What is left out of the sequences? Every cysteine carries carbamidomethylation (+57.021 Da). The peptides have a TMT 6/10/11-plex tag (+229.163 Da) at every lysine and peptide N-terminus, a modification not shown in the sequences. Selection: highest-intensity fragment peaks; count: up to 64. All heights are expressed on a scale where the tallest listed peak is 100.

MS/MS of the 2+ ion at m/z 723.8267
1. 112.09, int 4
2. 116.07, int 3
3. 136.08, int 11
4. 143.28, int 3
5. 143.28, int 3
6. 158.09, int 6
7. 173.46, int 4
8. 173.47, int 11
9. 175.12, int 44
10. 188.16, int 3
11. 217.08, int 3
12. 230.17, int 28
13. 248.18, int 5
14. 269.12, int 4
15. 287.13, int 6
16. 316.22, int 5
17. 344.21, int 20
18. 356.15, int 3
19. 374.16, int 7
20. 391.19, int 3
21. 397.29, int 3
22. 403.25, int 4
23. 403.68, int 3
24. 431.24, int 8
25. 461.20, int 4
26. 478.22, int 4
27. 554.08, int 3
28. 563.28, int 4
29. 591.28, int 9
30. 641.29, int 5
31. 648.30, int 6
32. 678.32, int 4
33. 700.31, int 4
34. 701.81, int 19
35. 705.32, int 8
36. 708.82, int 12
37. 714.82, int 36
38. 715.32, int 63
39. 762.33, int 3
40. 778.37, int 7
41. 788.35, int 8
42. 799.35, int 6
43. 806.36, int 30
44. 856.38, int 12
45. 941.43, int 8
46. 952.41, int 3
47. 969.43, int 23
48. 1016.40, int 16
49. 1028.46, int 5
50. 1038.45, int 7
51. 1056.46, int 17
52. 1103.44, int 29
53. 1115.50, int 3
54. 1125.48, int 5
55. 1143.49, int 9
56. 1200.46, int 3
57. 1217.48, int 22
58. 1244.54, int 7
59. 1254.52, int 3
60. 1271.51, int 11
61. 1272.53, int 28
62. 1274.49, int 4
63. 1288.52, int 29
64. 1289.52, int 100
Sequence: NSCGGTYSSER
Probability correct: 99%
Could also be: none
Calculated monoisotopic mass: 1445.6408 Da; Error: -1.3 ppm; Matched intensity: 67%; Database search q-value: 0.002; Species: Chaetomium thermophilum; Residues whose order the peaks leave open: none
Fragment ions:
R-NH3 immonium	112.09
Y immonium	136.08
y1-NH3	158.09
y1	175.12
SE internal	217.08
tag ion	230.17
y2-NH3	287.13
a1	316.22
b1	344.21
y3-NH3	374.16
y3	391.19
a2	403.25
b2	431.24
y4-NH3	461.20
y4	478.22
a3	563.28
b3	591.28
y5	641.29
b4	648.30
b5	705.32
prec-H2O(2+)	714.82
prec-NH3(2+)	715.32
a6	778.37
b6-H2O	788.35
y7	799.35
b6	806.36
y8	856.38
a7	941.43
b7-NH3	952.41
b7	969.43
y9	1016.40
a8	1028.46
b8-H2O	1038.45
b8	1056.46
y10	1103.44
a9	1115.50
b9-H2O	1125.48
b9	1143.49
a10	1244.54
b10-H2O	1254.52
b10	1272.53

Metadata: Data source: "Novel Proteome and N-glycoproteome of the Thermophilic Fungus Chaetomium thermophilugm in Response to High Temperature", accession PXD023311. Origin (species): Thermochaetoides thermophila. Conditions of this sample: strain: CGMCC 3.17990; material: mycelium; medium: CCM medium; time: 3 days growth; temperature: 30, 50 and 55 °C mixed in one TMT set; fraction: 6. Peptides were generated by digestion with trypsin. The instrument was Q Exactive Plus, and the fragmentation method was HCD.